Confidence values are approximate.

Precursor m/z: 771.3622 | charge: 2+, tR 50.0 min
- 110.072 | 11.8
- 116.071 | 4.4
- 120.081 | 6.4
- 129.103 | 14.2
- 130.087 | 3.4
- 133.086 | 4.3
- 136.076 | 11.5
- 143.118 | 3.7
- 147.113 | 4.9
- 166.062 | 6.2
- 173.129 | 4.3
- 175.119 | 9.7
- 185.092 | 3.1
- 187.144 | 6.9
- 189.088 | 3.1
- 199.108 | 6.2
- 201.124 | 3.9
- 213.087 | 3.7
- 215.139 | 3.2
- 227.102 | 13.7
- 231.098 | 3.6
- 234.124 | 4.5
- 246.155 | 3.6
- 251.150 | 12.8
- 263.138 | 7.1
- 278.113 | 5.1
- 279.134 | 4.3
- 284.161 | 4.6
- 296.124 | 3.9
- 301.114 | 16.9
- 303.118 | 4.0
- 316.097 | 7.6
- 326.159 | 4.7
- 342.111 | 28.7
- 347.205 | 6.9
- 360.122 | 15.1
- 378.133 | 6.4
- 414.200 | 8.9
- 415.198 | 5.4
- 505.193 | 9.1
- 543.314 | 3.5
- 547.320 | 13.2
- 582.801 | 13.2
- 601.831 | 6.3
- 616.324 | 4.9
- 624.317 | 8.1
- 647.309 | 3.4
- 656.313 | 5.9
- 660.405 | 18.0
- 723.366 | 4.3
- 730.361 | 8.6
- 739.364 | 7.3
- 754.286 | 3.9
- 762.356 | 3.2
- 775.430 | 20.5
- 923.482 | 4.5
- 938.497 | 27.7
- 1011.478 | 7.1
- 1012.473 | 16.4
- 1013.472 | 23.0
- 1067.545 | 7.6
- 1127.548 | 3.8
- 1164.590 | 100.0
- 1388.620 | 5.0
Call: ETM(ox)PEYN(deam)LSITAR (very strong)
Modified residues: oxidation on M3 and deamidation on N7
Molecular formula: C65H104N16O25S
Monoisotopic mass: 1540.7079 Da
Share of listed intensity explained: 55%
Bonds covered: 10 of 12
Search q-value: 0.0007
Observed mass: 1540.710 Da
Stretches of unproven order: E1-T2, S9-I10
Fragment assignments:
* 136.076 = imm. Y
* 173.129 = int LS-CO
* 175.119 = y1
* 187.144 = int IT-CO
* 199.108 = int PE-CO
* 201.124 = int LS
* 213.087 = b2-H2O
* 215.139 = int IT
* 227.102 = int PE
* 231.098 = b2
* 246.155 = y2
* 347.205 = y3
* 360.122 = b3-H2O
* 378.133 = b3
* 505.193 = int PEYN(deam)
* 547.320 = y5
* 582.801 = y10++
* 624.317 = y11-CH4SO++
* 647.309 = y11-H2O++
* 656.313 = y11++
* 660.405 = y6
* 739.364 = parent-CH4SO++
* 762.356 = parent-H2O++
* 775.430 = y7
* 938.497 = y8
* 1067.545 = y9
* 1164.590 = y10

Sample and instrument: Source species: Cricetulus griseus. Sample details: strain: CHO cells; material: cells; extract: cell surface capture N-glycopeptides (biotin hydrazide, streptavidin, PNGaseF release). Digestion enzyme: trypsin. Data were collected on Q Exactive HF-X.